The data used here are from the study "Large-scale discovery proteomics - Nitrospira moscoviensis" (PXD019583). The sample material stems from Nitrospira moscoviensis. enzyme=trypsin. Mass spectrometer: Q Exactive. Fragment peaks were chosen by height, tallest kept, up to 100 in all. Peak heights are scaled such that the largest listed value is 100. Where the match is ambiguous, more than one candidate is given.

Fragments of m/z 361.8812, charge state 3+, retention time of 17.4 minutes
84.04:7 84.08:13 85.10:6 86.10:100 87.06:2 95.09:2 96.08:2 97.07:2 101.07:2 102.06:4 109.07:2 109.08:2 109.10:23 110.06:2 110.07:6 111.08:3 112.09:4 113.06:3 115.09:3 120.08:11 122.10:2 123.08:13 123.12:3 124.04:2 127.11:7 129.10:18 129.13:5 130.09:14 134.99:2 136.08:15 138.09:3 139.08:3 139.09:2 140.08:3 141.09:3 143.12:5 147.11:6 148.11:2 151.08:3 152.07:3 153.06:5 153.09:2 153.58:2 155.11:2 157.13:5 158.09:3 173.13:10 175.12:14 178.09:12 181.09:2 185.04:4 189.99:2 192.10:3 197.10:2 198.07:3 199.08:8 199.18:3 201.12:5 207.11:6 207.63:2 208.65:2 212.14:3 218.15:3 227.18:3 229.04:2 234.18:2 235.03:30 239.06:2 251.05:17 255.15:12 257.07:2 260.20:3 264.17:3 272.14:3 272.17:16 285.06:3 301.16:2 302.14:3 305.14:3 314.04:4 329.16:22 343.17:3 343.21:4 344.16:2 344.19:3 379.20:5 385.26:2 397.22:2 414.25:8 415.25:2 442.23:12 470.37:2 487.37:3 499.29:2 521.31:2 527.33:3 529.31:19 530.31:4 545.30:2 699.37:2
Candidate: GRDLISGIPR 0.99
Elemental formula: C46H82N16O14; Error: +2.0 ppm; Measured neutral mass: 1082.622 Da; Stretches of unproven order: G1-D3, S6-G7
Assignments:
86.10  imm. L/I
112.09  imm. R-17
158.09  y1-17
175.12  y1
197.10  b2-17
255.15  y2-17
272.17  y2
301.16  a3
329.16  b3
385.26  y3
414.25  a4
442.23  b4
529.31  y5
699.37  b7